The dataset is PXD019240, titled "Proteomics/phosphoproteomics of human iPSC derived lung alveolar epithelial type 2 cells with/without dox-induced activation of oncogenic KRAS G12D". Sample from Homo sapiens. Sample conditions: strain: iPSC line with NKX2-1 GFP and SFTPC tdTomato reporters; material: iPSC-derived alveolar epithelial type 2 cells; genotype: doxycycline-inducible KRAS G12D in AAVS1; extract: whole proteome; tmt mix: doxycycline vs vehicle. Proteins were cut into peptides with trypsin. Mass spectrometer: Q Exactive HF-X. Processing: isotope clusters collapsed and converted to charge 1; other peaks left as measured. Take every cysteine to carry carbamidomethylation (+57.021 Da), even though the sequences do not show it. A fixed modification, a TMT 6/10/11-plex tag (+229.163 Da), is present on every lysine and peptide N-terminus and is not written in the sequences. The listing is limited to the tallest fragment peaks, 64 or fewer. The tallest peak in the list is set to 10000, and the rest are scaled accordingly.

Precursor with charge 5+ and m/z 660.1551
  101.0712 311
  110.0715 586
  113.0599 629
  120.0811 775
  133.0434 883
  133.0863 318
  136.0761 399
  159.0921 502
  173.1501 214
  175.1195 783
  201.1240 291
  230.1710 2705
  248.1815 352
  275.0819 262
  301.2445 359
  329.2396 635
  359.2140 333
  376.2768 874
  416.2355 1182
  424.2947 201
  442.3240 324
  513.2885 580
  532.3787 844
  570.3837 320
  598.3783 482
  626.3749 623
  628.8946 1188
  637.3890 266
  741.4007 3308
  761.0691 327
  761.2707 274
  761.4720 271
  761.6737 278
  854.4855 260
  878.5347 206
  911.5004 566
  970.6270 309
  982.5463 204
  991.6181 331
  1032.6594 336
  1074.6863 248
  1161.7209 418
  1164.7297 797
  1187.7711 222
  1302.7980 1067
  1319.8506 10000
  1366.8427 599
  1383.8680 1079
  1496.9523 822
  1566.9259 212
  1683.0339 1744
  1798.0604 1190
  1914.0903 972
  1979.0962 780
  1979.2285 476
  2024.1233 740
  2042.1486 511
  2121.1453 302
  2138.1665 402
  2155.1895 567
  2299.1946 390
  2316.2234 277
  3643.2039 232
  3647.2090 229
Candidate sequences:
#1 EGPIDLGACNQDDWISAVRPVIEKR [0.99]
Mods: only the fixed ones
Elemental formula: C138[13C]8H236N38[15N]2O44S
Monoisotopic mass: 3295.7389 Da
Bonds covered: 16 of 24
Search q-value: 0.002
From protein: Ubiquitin carboxyl-terminal hydrolase isozyme L5 (UCHL5, Q9Y5K5)
Residues: 183-207
Organism: Homo sapiens
Order not shown by the fragments: N10-D12, S16-R19, P20-E23
Fragment matches:
101.0712  Imm-Q
133.0434  Imm-C(cam)
159.0921  Imm-W
175.1195  y1+
230.1710  cleaved tag
359.2140  b1+
416.2355  b2+
513.2885  b3+
532.3787  y2+
598.3783  a4+
626.3749  b4+
741.4007  b5+
854.4855  b6+
911.5004  b7+
970.6270  y6+
982.5463  b8+
1366.8427  y10-NH3+
1383.8680  y10+
1496.9523  y11+
1683.0339  y12+
1798.0604  y13+
2024.1233  y15-NH3+
2138.1665  y16-NH3+
2155.1895  y16+